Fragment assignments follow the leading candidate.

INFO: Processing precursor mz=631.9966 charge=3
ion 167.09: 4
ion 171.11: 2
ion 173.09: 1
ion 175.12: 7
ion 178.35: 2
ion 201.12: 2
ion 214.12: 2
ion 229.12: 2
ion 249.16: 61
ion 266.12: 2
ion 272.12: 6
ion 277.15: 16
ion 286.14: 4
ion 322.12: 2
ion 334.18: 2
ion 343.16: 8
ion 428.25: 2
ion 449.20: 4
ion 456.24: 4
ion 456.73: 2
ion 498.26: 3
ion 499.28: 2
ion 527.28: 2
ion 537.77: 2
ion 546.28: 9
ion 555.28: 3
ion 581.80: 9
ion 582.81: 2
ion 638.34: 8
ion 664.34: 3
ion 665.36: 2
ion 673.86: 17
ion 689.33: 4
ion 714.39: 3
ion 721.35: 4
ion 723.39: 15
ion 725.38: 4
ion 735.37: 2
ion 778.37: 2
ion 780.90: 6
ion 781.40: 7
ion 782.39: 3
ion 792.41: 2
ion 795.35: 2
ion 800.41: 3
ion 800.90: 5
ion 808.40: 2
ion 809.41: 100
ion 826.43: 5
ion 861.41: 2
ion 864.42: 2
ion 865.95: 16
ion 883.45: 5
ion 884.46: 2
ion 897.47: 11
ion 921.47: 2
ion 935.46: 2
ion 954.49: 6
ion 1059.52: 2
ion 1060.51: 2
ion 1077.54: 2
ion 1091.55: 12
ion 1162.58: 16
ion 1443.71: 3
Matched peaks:
internal-LG: 171.11
internal-AT: 173.09
y1: 175.12
a2: 249.16
internal-GDV: 272.12
b2: 277.15
internal-LGD: 286.14
b3: 334.18
internal-GDVA: 343.16
b4: 449.20
y9-NH3++: 537.77
y9++: 546.28
y3: 555.28
y10++: 581.80
y11++: 638.34
y12++: 673.86
y13++: 723.39
y5: 725.38
y14++: 780.90
y14++ iso1: 781.40
y15-H2O++: 800.41
y15-NH3++: 800.90
y15++: 809.41
y16++: 865.95
y7: 883.45
y8: 954.49
y9: 1091.55
y10: 1162.58
Candidates: {"YLGDVAIAHATGAVWH(+57.02)R": 0.50, "YLGDVAIAH(+57.02)ATGAVWHR": 0.20}
Localization is not certain.

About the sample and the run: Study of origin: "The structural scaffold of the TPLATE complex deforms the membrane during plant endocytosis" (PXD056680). The specimen is from Arabidopsis thaliana. The digesting enzyme was trypsin.